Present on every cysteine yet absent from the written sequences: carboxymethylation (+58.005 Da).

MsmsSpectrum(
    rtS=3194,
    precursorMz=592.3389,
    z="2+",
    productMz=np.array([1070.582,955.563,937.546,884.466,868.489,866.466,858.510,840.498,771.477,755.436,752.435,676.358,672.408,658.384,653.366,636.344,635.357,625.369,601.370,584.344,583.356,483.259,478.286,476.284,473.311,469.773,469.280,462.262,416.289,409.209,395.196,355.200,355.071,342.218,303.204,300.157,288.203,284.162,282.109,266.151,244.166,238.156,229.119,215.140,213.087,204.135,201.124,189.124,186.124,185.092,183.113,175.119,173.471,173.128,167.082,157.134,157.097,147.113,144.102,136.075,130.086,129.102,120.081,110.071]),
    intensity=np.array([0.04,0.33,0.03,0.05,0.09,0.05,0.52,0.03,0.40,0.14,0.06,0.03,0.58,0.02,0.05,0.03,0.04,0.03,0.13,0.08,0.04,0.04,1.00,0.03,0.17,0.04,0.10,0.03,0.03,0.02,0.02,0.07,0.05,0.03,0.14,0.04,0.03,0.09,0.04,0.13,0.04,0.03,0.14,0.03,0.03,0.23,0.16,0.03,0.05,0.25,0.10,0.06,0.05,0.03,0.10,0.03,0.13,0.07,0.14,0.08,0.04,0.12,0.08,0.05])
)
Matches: {"LDPSVAQGLVGK": "99%"}
Elemental formula: C52H90N14O17 | Calculated monoisotopic mass: 1182.6608 Da | Explained intensity: 76% | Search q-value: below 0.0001 | Residues the ladder does not order: none
Peak labels: 129.102 is y1-H2O, 130.086 is y1-NH3, 147.113 is y1, 157.097 is int VG, 167.082 is int PS-H2O, 185.092 is int PS, 186.124 is y2-H2O, 201.124 is a2, 204.135 is y2, 213.087 is int DP, 229.119 is b2, 266.151 is int PSV-H2O, 284.162 is int PSV, 303.204 is y3, 355.200 is int PSVA, 395.196 is b4-H2O, 416.289 is y4, 469.280 is y10-H2O++, 469.773 is y10-NH3++, 473.311 is y5, 478.286 is y10++, 483.259 is int PSVAQ, 584.344 is y6-NH3, 601.370 is y6, 672.408 is y7, 771.477 is y8, 840.498 is y9-H2O, 858.510 is y9, 937.546 is y10-H2O, 955.563 is y10, 1070.582 is y11

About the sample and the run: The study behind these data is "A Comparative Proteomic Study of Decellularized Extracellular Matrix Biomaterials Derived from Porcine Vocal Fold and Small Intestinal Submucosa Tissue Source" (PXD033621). Sample source (organism): Sus scrofa. Sample conditions: material: vocal fold; treatment: decellularized. The peptides result from digestion with trypsin. Instrument for these spectra: Orbitrap Fusion.